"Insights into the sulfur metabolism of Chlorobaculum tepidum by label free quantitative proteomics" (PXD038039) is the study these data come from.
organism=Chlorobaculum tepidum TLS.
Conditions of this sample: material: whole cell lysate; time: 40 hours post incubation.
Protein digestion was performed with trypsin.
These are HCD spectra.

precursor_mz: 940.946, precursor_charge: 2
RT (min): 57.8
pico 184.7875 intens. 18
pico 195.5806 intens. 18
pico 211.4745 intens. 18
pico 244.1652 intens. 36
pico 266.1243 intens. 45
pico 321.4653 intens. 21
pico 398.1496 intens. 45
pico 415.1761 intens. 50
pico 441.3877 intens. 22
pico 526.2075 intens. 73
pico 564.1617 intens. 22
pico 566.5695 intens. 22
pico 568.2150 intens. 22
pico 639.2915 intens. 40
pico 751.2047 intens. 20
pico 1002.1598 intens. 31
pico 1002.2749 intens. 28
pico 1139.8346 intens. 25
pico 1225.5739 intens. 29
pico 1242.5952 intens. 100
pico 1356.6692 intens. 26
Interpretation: MEHQIPVNDTSQEQPK, 0.90
PTMs: none | Formula: C78H125N23O29S | Theoretical neutral mass: 1879.8734 Da | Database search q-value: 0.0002 | Source protein: DUF883 domain-containing protein (CT1767, Q8KBL9) | Protein positions: 1-16 | Protein's organism: Chlorobaculum tepidum | Neutral mass: 1879.877 Da | Order not shown by the fragments: M1-H3, P6-Q14, P15-K16
Matched peaks:
y11	1242.60
b4	526.21
HQ internal	266.12
b3	398.15
b5	639.29
y2	244.17
y11-17	1225.57